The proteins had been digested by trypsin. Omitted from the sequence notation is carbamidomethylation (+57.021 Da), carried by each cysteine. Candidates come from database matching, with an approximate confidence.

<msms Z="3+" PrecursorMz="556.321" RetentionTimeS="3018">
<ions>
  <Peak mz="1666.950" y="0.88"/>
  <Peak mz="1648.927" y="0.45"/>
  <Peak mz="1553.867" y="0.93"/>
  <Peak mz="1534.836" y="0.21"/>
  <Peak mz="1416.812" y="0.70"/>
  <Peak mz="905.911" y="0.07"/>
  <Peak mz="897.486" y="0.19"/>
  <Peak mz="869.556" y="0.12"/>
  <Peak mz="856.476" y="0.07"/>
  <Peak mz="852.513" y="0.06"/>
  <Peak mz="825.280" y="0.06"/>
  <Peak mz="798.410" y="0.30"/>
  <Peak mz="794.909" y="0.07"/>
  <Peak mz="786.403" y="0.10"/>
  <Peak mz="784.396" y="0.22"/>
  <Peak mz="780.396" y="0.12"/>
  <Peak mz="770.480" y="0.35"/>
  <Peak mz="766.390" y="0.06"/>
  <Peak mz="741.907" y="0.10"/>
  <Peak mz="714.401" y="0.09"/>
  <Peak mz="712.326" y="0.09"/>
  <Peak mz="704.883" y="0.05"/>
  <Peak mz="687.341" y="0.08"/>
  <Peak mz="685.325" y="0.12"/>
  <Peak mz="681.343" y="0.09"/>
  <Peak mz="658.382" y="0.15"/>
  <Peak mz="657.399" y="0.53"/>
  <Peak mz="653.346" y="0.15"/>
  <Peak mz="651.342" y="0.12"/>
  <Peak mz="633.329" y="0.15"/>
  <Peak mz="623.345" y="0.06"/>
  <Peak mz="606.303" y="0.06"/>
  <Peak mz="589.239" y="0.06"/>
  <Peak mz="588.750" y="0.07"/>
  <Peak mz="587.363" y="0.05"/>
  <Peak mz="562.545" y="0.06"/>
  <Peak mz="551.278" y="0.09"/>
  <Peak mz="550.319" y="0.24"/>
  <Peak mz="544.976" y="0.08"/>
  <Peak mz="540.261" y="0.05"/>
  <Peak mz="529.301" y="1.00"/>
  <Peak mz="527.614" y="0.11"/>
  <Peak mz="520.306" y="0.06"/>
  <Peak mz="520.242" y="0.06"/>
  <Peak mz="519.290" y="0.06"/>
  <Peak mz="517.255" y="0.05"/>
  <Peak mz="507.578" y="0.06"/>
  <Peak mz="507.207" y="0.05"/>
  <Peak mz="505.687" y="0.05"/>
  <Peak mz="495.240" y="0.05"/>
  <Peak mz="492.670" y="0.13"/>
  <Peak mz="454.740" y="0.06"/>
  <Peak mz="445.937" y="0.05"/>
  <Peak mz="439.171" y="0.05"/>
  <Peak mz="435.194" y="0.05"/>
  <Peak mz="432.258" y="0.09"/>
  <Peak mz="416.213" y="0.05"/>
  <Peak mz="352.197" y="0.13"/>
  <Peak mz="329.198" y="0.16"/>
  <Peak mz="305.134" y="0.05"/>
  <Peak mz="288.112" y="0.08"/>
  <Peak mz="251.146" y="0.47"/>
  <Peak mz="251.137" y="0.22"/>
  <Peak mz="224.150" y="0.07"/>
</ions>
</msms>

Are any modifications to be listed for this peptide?
No modifications to list.

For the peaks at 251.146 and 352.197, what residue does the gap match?
The distance between the peaks is 101.051, which fits the residue mass of threonine (T), 101.048.

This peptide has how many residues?
Length: 15 residues.

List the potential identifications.
LHTADLFVIKPSGLR (secure)

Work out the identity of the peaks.
432.258 → y4
529.301 → y5
657.399 → y6
329.198 → y6^2
770.480 → y7
869.556 → y8
658.382 → y12^2
1416.812 → y13
1553.867 → y14
251.146 → b2
352.197 → b3
651.342 → b6
798.410 → b7
897.486 → b8
852.513 → y8-17
520.242 → b5-18
633.329 → b6-18
780.396 → b7-18
623.345 → a6
550.319 → prec-18^3
1666.950 → prec

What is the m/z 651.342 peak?
What appears at m/z 651.342 is b6, namely the first 6 residues (LHTADL), charge 1+.

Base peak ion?
For m/z 529.301, the assignment is y5: the last 5 residues (PSGLR), charge 1+.